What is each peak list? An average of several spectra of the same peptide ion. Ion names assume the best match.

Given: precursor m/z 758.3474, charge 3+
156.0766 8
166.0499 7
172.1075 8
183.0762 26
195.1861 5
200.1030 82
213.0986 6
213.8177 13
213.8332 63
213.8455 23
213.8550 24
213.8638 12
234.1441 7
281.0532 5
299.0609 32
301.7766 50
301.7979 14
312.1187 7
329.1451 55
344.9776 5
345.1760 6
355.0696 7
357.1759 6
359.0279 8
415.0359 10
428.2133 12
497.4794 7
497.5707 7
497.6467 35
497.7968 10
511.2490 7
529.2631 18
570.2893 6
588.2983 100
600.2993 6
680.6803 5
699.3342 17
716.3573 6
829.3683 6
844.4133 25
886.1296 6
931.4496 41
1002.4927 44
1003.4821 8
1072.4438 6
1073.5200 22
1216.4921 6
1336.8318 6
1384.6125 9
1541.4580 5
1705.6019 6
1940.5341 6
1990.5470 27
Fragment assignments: 172.11: a2, 183.08: b2-NH3, 200.10: b2, 234.14: y2, 312.12: b3-NH3, 329.15: b3, 345.18: y3-NH3, 357.18: int. QEV, 428.21: b4, 511.25: b5-H2O, 529.26: b5, 570.29: y5-H2O, 588.30: y5, 600.30: b6, 699.33: y6-NH3, 716.36: y6, 829.37: b8, 844.41: y8, 931.45: y9, 1002.49: y10, 1003.48: y10 iso1, 1072.44: b10, 1073.52: y11
Match: AQEVTADNN(deam)QQAASGAQPEQSK (0.75); alternatively AQEVTADN(deam)NQQAASGAQPEQSK (0.20)
Too few site-determining ions to place the modification firmly.
Protein: Multidrug efflux pump subunit AcrA (acrA, P0AE06); Location: 375-396

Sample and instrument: Source species: Escherichia coli. Fragmentation type: HCD.